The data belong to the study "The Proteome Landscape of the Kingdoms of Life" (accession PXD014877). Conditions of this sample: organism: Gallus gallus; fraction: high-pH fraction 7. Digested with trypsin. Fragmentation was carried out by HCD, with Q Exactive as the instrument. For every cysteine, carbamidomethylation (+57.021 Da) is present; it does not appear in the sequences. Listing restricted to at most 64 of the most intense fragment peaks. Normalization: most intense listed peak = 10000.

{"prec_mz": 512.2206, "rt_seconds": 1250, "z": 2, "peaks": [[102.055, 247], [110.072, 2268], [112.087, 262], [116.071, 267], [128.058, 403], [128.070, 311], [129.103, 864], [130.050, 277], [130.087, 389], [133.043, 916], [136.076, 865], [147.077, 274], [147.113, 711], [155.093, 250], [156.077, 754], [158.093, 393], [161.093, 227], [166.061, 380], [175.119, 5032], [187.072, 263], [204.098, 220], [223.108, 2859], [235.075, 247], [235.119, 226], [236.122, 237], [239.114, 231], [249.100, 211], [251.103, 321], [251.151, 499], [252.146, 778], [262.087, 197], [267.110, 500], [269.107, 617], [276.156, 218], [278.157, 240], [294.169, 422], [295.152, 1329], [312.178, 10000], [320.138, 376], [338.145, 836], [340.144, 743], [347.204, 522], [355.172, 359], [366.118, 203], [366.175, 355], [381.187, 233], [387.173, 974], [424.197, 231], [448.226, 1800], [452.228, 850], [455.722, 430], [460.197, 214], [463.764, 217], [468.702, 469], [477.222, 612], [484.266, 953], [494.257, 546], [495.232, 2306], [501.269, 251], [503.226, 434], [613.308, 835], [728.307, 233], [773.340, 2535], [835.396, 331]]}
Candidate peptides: {"SYCEHTAR": 0.99}
PTMs: only the fixed ones | Formula: C41H62N14O15S | Bond coverage: 6 of 7 | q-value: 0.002 | Observed mass: 1022.427 Da
Annotation: 175.119 -> y1, 347.204 -> y3, 484.266 -> y4, 613.308 -> y5, 773.340 -> y6, 387.173 -> y6^2, 468.702 -> y7^2, 251.103 -> b2, 158.093 -> y1-NH3, 460.197 -> y7-NH3^2, 223.108 -> a2, 102.055 -> immonium E, 110.072 -> immonium H, 112.087 -> immonium R-NH3, 133.043 -> immonium C(cam), 136.076 -> immonium Y